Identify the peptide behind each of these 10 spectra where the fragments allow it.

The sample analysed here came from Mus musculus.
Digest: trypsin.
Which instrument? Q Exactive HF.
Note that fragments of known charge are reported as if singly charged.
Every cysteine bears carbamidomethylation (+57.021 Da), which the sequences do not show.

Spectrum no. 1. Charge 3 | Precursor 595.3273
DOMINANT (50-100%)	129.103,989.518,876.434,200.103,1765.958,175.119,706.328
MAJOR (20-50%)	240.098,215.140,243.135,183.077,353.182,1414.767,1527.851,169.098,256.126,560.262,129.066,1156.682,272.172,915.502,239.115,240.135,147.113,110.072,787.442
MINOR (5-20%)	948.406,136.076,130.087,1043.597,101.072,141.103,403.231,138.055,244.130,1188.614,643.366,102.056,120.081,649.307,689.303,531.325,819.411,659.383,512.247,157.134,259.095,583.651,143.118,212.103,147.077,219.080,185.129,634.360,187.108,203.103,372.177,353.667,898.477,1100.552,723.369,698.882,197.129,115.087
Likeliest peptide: QQLEELKQQQKLDR
Probability: 99%
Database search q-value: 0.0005
Species: Mus musculus
Precursor neutral mass: 1782.960 Da
Peak identities:
ion	m/z
a1	101.072
immonium E	102.056
y1	175.119
b2-H2O	239.115
b2-NH3	240.098
b3-NH3	353.182
internal LEE	372.177
y3	403.231
y4	531.325
y10-H2O++	634.360
y10++	643.366
y5	659.383
y11-H2O++	698.882
b6-H2O	723.369
y6	787.442
y7-NH3	898.477
y7	915.502
y8	1043.597
y9	1156.682
y11	1414.767
y12	1527.851

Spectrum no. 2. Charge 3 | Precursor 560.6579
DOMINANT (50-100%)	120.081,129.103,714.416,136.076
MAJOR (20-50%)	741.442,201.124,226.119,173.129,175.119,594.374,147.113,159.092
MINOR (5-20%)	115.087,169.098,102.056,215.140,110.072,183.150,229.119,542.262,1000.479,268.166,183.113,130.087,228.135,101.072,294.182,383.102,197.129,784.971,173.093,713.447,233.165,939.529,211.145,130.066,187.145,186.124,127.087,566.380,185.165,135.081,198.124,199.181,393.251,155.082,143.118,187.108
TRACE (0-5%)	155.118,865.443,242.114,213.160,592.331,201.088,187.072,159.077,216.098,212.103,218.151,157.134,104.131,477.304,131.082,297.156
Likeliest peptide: QRVPIFPQPLITDR
Probability: 90%
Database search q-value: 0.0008
Species: Mus musculus
Precursor neutral mass: 1678.952 Da
Peak identities:
ion	m/z
a1	101.072
immonium F	120.081
y1	175.119
a5	566.380
b5	594.374
a6	713.447
y6	714.416
b6	741.442
y8	939.529

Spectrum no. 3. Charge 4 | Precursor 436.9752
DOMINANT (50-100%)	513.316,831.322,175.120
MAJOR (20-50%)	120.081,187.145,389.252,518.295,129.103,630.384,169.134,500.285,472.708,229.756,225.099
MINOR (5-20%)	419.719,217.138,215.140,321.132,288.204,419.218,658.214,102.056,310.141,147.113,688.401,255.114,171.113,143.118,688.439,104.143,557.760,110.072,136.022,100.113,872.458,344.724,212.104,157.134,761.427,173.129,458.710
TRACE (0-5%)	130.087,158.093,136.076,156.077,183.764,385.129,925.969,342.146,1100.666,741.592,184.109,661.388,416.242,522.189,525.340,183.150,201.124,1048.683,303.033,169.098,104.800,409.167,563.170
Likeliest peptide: SHCHPPDLLGLETLR
Probability: 99%
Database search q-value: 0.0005
Species: Mus musculus
Precursor neutral mass: 1743.872 Da
Peak identities:
ion	m/z
immonium E	102.056
immonium H	110.072
y1-NH3	158.093
y1	175.120
b2	225.099
y2	288.204
internal PPD	310.141
b3	385.129
y3	389.252
b8++	472.708
y4-H2O	500.285
y4	518.295
b4	522.189
b10++	557.760
y6	688.401
b7	831.322

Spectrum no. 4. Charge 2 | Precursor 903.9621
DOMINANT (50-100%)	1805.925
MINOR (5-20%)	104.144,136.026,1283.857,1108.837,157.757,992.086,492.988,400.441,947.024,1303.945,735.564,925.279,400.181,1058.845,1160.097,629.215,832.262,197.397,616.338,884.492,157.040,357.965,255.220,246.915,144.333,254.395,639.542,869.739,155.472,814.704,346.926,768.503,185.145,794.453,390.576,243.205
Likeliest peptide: AVNDVSGLKQCLAEFR
Probability: 60%
Alternatives: none of these [40%]
Precursor neutral mass: 1805.910 Da
Peak identities:
ion	m/z
b4	400.181
b9	884.492

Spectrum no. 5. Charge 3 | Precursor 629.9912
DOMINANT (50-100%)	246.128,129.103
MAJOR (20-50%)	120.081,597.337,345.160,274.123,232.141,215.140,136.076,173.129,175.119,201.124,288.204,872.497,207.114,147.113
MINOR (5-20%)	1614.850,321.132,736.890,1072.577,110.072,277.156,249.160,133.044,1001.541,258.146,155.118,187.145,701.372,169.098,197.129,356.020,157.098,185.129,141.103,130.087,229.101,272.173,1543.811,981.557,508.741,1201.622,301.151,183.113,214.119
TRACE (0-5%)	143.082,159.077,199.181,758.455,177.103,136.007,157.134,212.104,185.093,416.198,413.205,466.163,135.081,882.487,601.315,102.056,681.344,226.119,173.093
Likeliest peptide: CLAAASLEAEGGGLKLDGR
Probability: 99%
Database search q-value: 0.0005
Species: Mus musculus
Precursor neutral mass: 1886.952 Da
Peak identities:
ion	m/z
immonium E	102.056
a1	133.044
y1	175.119
internal AAA	214.119
y2	232.141
a2	246.128
b2	274.123
internal AAAS	301.151
b3	345.160
b4	416.198
y12++	601.315
y14++	701.372
y15++	736.890
y7	758.455
y9	872.497
y10	1001.541
y11	1072.577
y12	1201.622
y16	1543.811
y17	1614.850

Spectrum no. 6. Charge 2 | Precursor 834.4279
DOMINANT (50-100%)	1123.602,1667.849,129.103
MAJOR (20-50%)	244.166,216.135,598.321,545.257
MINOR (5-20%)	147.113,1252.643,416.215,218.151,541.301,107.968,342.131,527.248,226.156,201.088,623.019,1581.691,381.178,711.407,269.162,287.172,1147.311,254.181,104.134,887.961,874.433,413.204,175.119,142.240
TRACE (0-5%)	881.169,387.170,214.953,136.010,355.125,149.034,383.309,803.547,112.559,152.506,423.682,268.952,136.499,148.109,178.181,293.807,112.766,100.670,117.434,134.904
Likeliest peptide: SKAEEPSDLIGPEAPK
Probability: 99%
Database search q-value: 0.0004
Species: Mus musculus
Precursor neutral mass: 1666.841 Da
Peak identities:
ion	m/z
y1-H2O	129.103
y1	147.113
internal AE	201.088
b2	216.135
y2-H2O	226.156
y2	244.166
b3-H2O	269.162
b3	287.172
internal PSDL	413.204
b4	416.215
b5-H2O	527.248
y5	541.301
b5	545.257
y6	598.321
y7	711.407
y11	1123.602
y12	1252.643
precursor	1667.849

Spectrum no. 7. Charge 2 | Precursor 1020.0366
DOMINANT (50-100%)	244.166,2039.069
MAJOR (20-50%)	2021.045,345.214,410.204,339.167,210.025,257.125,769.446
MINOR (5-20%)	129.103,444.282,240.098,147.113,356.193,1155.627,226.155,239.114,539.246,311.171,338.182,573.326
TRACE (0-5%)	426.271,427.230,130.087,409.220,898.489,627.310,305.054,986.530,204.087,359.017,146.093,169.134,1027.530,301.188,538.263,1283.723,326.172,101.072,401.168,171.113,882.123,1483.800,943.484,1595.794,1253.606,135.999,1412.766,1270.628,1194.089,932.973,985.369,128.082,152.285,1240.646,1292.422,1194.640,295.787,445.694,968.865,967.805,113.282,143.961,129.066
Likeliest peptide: QQVAEAEKKEEPVEVTPK
Probability: 99%
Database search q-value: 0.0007
Species: Mus musculus
Precursor neutral mass: 2038.059 Da
Peak identities:
ion	m/z
a1	101.072
y1-H2O	129.103
y1-NH3	130.087
y1	147.113
internal VA	171.113
y2-H2O	226.155
b2-H2O	239.114
b2-NH3	240.098
y2	244.166
b2	257.125
internal EPV	326.172
b3-H2O	338.182
b3-NH3	339.167
y3	345.214
b3	356.193
internal AEAE	401.168
b4-H2O	409.220
b4-NH3	410.204
y4-H2O	426.271
b4	427.230
y4	444.282
b5-H2O	538.263
b5-NH3	539.246
y5	573.326
b6	627.310
y7	769.446
y8	898.489
y9	1027.530
y10	1155.627
b11-NH3	1253.606
b11	1270.628
y11	1283.723
y12	1412.766
y13	1483.800
b14	1595.794
precursor	2039.069

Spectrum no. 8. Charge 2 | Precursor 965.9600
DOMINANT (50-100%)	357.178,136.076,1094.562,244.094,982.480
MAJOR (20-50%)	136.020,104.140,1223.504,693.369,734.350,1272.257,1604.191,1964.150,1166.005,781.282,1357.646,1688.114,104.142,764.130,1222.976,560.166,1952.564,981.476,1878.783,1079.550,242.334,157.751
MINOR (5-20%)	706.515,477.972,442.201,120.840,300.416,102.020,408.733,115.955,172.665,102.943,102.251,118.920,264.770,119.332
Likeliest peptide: QDLYMWLSNSPHGPSAK
Probability: 90%
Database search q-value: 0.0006
Species: Mus musculus
Precursor neutral mass: 1929.905 Da
Peak identities:
ion	m/z
immonium Y	136.076
b2	244.094
b3	357.178
y7	693.369
y10	981.476
y11	1094.562

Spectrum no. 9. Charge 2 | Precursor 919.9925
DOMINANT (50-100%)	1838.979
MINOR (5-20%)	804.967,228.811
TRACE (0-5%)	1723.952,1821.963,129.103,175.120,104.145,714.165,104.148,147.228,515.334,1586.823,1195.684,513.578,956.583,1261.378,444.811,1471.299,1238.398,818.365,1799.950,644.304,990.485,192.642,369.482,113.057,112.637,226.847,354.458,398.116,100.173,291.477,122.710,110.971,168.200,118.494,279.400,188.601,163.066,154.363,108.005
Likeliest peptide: DDKERPPFIPEGVIAR
Probability: 90%
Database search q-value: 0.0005
Species: Mus musculus
Precursor neutral mass: 1837.970 Da
Peak identities:
ion	m/z
y1	175.120
y5	515.334
b5	644.304
y14++	804.967
y11	1195.684
y15	1723.952
precursor	1838.979

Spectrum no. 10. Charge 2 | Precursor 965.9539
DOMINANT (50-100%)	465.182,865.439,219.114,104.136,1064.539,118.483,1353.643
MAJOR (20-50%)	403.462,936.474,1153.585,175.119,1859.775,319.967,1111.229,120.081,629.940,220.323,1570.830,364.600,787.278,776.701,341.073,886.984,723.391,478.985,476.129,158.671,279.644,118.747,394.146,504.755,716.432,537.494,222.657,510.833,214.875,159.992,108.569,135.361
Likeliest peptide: AFMDIMSAQASSGSTSALR
Probability: 90%
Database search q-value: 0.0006
Species: Mus musculus
Precursor neutral mass: 1929.893 Da
Peak identities:
ion	m/z
immonium F	120.081
y1	175.119
b2	219.114
internal FMD	394.146
b4	465.182
y9	865.439
y10	936.474
y11	1064.539
y14	1353.643